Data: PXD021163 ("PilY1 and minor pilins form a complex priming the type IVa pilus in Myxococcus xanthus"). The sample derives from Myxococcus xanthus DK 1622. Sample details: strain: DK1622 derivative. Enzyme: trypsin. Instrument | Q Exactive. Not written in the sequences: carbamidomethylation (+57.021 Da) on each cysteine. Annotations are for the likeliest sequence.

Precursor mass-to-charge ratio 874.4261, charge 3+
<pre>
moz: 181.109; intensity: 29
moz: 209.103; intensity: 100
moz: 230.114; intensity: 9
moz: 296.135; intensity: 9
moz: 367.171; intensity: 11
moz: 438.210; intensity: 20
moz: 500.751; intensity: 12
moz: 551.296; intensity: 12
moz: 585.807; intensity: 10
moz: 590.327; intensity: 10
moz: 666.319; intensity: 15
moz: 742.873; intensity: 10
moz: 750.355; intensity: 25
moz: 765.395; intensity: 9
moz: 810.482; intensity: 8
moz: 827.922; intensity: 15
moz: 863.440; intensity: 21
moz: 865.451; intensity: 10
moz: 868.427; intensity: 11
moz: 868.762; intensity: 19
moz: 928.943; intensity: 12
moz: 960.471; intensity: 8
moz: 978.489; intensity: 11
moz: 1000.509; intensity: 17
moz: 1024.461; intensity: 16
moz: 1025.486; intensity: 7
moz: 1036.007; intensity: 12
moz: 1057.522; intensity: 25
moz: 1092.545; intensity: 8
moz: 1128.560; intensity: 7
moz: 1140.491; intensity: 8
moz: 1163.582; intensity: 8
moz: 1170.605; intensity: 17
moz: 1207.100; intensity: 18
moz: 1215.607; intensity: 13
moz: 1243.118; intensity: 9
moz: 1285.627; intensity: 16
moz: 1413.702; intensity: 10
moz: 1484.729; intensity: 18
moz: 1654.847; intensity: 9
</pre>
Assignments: 181.109 = a2, 209.103 = b2, 230.114 = internal ASA, 296.135 = b3, 367.171 = b4, 438.210 = b5, 500.751 = y9^2, 551.296 = b6, 585.807 = y11^2, 590.327 = y6, 666.319 = b7, 742.873 = y14^2, 750.355 = y7, 765.395 = b8, 827.922 = y16^2, 863.440 = y8, 868.427 = prec-18^3, 868.762 = prec-17^3, 928.943 = y18^2, 978.489 = y19^2, 1000.509 = y9, 1024.461 = b11, 1036.007 = y20^2, 1057.522 = y10, 1092.545 = y21^2, 1163.582 = y23^2, 1170.605 = y11, 1207.100 = y24^2, 1285.627 = y12, 1413.702 = y13, 1484.729 = y14, 1654.847 = y16
Best match: HASAALDVSDGLAQDLGHLCTASGVR (confidence 0.99)
Chemical formula: C108H177N35O39S
Precursor mass error: -3.8 ppm
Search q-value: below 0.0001
Species: Myxococcus xanthus
Precursor neutral mass: 2620.256 Da
Order taken from the database: H1-A2, S9-D10, T21-R26